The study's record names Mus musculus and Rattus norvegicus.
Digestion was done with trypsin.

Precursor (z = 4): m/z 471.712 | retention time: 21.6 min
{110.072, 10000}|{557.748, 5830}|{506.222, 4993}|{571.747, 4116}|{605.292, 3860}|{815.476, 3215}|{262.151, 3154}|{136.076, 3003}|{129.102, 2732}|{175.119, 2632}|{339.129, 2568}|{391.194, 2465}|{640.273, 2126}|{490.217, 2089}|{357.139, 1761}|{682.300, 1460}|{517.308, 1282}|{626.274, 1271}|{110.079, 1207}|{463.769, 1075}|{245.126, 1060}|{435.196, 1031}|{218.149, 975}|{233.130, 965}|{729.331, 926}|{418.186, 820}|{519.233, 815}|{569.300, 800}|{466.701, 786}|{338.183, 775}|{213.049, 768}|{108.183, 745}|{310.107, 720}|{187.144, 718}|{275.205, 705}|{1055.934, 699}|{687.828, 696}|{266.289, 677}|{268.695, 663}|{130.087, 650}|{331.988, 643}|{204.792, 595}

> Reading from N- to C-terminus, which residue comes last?
Arginine, R.

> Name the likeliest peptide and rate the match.
YRN(+0.98)RDEGSYHVDESR (high)

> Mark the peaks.
  110.072 imm H
  136.076 imm Y
  175.119 y1
  245.126 y2-17
  262.151 y2
  391.194 y3
  418.186 b6^2
  435.196 b3
  490.217 b8^2
  506.222 y4
  571.747 b9^2
  605.292 y5
  640.273 b10^2